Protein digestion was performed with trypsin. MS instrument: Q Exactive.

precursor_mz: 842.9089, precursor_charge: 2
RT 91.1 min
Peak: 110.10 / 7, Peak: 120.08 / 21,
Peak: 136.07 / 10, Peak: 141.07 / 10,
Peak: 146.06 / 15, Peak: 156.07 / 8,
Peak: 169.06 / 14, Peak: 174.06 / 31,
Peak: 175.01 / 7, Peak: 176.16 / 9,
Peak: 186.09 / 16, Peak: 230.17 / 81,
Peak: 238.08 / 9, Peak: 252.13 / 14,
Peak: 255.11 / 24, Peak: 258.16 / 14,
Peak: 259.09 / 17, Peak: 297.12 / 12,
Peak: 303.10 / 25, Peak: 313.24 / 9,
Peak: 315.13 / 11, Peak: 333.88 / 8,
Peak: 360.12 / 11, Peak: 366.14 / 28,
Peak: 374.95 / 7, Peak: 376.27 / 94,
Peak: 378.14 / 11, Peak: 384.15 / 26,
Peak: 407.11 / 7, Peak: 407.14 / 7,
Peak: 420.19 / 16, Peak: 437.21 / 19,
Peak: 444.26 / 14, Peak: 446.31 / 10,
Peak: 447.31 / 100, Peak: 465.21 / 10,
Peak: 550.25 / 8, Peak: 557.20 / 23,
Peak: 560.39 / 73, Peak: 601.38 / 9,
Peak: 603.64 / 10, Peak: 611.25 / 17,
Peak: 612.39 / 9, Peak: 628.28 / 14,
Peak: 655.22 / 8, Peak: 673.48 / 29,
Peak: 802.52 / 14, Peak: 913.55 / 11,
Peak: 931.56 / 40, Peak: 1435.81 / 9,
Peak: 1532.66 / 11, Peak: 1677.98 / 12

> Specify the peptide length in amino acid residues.
Length: 12 residues.

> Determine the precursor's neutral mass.
Neutral mass: 1683.803 Da; formula: (m/z − 1.00728) × 2.

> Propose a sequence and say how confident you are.
(+42.01)-MEGQS(+79.97)VEELLAK(+229.16) (0.99)

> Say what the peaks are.
y1 (376.27) | y2 (447.31) | y3 (560.39) | y4 (673.48) | y5 (802.52) | y6 (931.56) | b1 (174.06) | b2 (303.10) | b3 (360.12) | y6-H2O (913.55) | b5-H3PO4 (557.20) | a1 (146.06) | internal-GQ (186.09) | internal-EE (259.09) | internal-EGQ-H2O (297.12) | internal-EGQ (315.13) | tag ion (230.17)